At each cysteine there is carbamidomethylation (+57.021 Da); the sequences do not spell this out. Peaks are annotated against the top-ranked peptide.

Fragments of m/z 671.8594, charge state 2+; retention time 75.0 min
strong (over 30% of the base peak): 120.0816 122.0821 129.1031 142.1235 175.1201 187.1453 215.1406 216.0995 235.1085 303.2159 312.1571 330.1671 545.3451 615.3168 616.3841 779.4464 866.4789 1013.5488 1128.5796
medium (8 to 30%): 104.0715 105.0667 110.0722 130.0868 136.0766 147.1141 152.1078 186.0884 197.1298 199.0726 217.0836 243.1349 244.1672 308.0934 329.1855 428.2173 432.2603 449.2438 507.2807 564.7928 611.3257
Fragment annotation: 120.0816: imm(F), 136.0766: imm(Y), 175.1201: y1, 187.1453: a2, 197.1298: b2-H2O, 199.0726: int(TD-H2O), 215.1406: b2, 217.0836: int(TD), 235.1085: int(FS), 243.1349: int(LE), 303.2159: y2, 312.1571: b3-H2O, 330.1671: b3, 432.2603: y3, 507.2807: y8++, 545.3451: y4, 564.7928: y9++, 615.3168: y10++, 616.3841: y5, 779.4464: y6, 866.4789: y7, 1013.5488: y8, 1128.5796: y9
ID: LTDFSYALEKR (confident)
Mods: none; Theoretical neutral mass: 1341.6929 Da; Error: +8.5 ppm; Share of listed intensity explained: 67%; Cleavages seen: 10 of 10; Precursor neutral mass: 1341.704 Da

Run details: The study covers Ixodes scapularis and Oryctolagus cuniculus. Experimental condition: extract: urea protein extract, trypsin digest. Digested with trypsin. Instrument for these spectra: Q Exactive HF.